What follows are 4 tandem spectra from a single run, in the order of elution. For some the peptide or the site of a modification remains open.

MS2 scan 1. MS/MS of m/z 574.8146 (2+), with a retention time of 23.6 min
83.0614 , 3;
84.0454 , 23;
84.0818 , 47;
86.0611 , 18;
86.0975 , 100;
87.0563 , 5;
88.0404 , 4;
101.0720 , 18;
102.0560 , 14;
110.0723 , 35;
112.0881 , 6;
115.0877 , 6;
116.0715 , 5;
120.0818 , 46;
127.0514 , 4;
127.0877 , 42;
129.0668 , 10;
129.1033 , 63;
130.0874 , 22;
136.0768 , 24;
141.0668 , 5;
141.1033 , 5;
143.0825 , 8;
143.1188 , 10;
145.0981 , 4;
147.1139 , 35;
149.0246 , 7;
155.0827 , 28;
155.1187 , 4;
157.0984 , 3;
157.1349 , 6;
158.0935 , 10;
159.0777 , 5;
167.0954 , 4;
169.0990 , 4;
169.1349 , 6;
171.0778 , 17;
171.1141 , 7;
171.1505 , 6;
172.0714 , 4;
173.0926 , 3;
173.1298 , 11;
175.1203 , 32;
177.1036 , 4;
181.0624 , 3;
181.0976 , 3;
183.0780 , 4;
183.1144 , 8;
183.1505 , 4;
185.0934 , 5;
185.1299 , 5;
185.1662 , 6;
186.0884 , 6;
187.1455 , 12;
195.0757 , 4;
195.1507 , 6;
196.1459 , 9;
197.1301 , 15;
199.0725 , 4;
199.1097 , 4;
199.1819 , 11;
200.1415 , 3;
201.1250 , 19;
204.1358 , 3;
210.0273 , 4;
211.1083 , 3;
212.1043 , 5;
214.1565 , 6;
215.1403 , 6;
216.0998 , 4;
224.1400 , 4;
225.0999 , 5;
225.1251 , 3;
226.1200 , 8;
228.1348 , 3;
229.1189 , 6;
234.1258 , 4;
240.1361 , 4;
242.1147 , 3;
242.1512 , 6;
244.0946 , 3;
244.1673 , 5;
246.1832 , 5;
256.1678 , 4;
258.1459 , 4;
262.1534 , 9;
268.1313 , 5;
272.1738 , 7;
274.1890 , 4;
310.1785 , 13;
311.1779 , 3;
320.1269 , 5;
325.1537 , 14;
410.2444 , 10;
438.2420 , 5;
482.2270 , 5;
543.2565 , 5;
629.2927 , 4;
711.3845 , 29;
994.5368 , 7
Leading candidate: GPP(+15.99)GIP(+15.99)GPP(+15.99)GVR (30%)
Explained peaks:
86.0975: L/I immonium
127.0877: a2
175.1203: y1
711.3845: y7
155.0827: b2
325.1537: b4
158.0935: y1-NH3
410.2444: a5
994.5368: y10
112.0881: R-NH3 immonium
438.2420: b5
268.1313: b3
240.1361: a3
274.1890: y2

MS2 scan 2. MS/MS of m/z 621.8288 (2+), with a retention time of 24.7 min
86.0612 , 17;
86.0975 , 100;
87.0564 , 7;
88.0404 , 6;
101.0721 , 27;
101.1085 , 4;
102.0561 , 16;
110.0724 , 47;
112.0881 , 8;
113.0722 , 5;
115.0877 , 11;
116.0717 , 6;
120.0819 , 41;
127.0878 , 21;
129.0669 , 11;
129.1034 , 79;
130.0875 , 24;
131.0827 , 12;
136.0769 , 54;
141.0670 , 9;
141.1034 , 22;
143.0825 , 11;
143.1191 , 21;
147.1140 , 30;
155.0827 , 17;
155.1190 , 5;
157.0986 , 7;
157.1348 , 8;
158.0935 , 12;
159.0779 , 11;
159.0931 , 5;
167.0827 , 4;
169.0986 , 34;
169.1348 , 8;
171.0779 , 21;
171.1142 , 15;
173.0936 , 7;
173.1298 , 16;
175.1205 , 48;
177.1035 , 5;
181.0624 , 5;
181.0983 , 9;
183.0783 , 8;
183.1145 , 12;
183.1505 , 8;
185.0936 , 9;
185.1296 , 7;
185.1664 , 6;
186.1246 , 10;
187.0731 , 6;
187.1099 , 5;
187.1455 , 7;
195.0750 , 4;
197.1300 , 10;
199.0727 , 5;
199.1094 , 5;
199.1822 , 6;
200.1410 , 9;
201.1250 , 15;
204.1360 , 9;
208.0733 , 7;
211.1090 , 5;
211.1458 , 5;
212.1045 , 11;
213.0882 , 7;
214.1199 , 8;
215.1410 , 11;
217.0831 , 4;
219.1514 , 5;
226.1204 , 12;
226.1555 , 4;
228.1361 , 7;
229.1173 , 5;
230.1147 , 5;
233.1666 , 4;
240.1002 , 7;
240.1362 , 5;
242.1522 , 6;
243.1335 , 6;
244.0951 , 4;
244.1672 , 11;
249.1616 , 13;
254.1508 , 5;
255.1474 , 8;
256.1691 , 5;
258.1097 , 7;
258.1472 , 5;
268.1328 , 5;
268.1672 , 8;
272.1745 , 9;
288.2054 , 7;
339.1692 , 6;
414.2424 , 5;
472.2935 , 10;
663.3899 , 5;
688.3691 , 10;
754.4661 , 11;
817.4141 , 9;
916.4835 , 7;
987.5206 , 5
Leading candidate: SAPAVESELSPR (95%)
Explained peaks:
86.0975: L/I immonium
175.1205: y1
102.0561: E immonium
158.0935: y1-NH3
131.0827: a2
159.0779: b2
688.3691: y6
472.2935: y4
141.0670: b2-H2O
817.4141: y7
272.1745: y2
255.1474: y2-NH3
112.0881: R-NH3 immonium
268.1672: internal-PAV
916.4835: y8
228.1361: a3
240.1362: internal-APA
987.5206: y9

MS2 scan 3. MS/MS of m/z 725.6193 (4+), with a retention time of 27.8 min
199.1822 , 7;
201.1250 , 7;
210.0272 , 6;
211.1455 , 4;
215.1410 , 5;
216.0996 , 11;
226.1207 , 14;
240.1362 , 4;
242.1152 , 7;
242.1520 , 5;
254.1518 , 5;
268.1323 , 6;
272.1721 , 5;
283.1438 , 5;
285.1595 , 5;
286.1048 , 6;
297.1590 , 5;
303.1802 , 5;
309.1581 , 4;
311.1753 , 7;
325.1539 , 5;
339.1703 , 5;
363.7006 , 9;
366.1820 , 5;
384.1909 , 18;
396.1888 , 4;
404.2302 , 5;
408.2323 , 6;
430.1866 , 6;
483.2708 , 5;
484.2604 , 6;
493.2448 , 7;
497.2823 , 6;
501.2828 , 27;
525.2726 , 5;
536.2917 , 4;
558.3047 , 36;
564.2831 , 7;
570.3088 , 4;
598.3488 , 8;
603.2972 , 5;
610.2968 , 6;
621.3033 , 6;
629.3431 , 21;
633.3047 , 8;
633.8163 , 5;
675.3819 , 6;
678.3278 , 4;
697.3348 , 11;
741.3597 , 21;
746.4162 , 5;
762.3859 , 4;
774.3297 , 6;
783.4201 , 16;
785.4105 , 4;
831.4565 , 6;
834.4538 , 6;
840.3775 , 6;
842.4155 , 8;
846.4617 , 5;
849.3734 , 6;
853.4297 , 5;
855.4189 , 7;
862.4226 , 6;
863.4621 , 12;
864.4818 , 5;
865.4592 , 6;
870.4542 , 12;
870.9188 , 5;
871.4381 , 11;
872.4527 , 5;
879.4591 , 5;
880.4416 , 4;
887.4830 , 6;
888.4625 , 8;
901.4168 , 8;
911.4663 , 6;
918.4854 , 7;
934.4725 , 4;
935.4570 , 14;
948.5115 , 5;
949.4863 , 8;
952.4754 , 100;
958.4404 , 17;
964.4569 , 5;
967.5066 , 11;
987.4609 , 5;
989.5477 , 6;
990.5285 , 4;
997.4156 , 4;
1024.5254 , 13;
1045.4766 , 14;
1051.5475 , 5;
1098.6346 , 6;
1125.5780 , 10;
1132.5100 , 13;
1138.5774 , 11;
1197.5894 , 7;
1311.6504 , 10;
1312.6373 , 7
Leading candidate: GLTGPIGPP(+15.99)GP(+15.99)AGAP(+15.99)GDKGETGPSGPAGPTGAR (15%) / GLTGPIGP(+15.99)P(+15.99)GPAGAP(+15.99)GDKGETGPSGPAGPTGAR (10%) / GLTGP(+15.99)IGPP(+15.99)GPAGAP(+15.99)GDKGETGPSGPAGPTGAR (10%)
Explained peaks (top candidate):
558.3047: y6
501.2828: y5
629.3431: y7
783.4201: y9
226.1207: internal-GPA
1024.5254: y12
863.4621: b10
870.4542: y10
967.5066: y11
1311.6504: y15
1125.5780: y13
363.7006: y8++
949.4863: y11-H2O
311.1753: b4-H2O
242.1152: internal-GP(+15.99)A
286.1048: internal-P(+15.99)GD
675.3819: b8-H2O
408.2323: b5-H2O
268.1323: internal-GPP(+15.99)
484.2604: y11++
303.1802: y3
325.1539: internal-GPP(+15.99)G
339.1703: internal-PSGP
283.1438: internal-GPAG
853.4297: y10-NH3
254.1518: b3-H2O
404.2302: y4
483.2708: y5-H2O

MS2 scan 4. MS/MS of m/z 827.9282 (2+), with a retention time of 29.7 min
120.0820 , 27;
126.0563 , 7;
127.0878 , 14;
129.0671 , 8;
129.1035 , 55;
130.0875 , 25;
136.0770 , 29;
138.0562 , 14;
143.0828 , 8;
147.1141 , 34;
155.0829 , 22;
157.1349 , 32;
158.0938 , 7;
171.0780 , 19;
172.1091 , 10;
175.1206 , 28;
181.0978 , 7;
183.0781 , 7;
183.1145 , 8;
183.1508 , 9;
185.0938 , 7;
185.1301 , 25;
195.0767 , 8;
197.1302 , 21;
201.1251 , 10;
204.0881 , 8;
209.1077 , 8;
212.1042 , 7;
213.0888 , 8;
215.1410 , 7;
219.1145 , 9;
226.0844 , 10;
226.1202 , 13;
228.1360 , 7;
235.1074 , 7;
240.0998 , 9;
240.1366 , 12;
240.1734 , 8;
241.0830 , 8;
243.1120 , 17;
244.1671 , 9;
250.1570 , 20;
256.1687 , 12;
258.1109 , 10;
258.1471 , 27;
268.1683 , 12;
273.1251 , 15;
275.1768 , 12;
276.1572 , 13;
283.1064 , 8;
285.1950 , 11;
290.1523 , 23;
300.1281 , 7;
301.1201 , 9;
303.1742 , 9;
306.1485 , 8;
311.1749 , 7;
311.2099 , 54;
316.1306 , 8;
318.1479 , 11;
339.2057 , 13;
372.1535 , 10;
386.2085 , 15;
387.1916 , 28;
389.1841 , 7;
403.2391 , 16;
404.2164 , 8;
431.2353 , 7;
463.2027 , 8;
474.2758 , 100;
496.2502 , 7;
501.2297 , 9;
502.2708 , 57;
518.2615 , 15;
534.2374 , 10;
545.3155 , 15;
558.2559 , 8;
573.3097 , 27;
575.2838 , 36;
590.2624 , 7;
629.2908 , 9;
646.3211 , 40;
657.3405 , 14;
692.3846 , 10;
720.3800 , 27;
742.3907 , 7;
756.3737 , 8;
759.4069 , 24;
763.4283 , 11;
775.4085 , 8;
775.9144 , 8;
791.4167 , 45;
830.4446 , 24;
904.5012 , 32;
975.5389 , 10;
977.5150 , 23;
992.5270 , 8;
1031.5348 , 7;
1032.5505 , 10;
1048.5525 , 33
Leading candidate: ALM(+57.02)AYAFALAGNQEK (40%) / (+57.02)-ALMAYAFALAGNQEK (20%)
Explained peaks (top candidate):
129.1035: y1-H2O
646.3211: y6
575.2838: y5
147.1141: y1
1048.5525: y10
157.1349: a2
136.0770: Y immonium
387.1916: y3-NH3
120.0820: F immonium
258.1471: y2-H2O
130.0875: y1-NH3
185.1301: b2
759.4069: y7
830.4446: y8
290.1523: internal-AFA
977.5150: y9
243.1120: internal-AGN
403.2391: internal-AFAL
386.2085: y3-H2O
518.2615: y4
276.1572: y2
256.1687: internal-ALA
372.1535: internal-NQE
629.2908: y6-NH3
501.2297: y4-NH3
558.2559: y5-NH3
404.2164: y3
306.1485: internal-AYA
1031.5348: y10-NH3

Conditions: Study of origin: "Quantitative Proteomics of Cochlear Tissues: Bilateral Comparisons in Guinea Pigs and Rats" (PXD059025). Species listed for the study: Rattus norvegicus and Cavia porcellus. Conditions of this sample: run type: fraction series; material: cochlea (whole tissue); health: healthy; extract: SDS-PAGE in-gel trypsin digest; fraction: gel slice 2. Protease for the digest: trypsin. MS instrument: Q Exactive | fragmentation: HCD.